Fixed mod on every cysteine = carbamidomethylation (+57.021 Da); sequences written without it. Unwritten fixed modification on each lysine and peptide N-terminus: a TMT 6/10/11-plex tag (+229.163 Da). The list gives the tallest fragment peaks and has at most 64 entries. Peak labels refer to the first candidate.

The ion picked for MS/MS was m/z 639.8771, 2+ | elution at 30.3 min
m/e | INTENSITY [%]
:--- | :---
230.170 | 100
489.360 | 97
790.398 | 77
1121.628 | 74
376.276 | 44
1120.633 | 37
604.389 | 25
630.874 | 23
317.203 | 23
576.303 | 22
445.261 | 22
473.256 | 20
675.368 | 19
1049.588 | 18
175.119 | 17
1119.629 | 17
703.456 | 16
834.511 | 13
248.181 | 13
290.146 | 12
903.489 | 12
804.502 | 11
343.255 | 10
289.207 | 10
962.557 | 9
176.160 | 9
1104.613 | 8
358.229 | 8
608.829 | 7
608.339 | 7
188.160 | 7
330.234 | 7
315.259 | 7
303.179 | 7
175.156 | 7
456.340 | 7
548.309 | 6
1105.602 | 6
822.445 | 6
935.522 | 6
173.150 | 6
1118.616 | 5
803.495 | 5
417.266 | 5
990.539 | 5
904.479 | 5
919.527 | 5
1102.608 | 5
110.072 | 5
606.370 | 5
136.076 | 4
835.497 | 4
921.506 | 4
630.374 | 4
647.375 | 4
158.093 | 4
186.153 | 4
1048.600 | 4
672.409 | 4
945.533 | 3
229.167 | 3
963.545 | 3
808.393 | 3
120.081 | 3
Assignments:
- 376.276: y1 +K
- 489.360: y2 +L
- 604.389: y3 +D
- 703.456: y4 +V
- 962.557: y6 +QM
- 317.203: b1 +S
- 445.261: b2 +Q
- 576.303: b3 +M
- 675.368: b4 +V
- 790.398: b5 +D
- 903.489: b6 +L
- 945.533: y6-NH3
- 289.207: a1
- 417.266: a2
- 548.309: a3
- 647.375: a4
- 630.874: precursor-H2O++
- 230.170: cleaved tag
Assignment: SQMVDLK
Posterior probability: 99%
Molecular formula: C50[13C]8H101N11[15N]2O16S; Theoretical neutral mass: 1277.7419 Da; Share of listed intensity explained: 55%; Protein: F-box only protein 6 (Fbxo6, Q9QZN4); Order not fixed by the main ion series: none

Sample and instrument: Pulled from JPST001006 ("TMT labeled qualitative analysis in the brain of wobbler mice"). The sample analysed here came from Mus musculus. The sample: material: brain; tmt mix: wobbler and wild type; fraction: 12. Protein digestion was performed with trypsin. The peptides were measured on Q Exactive.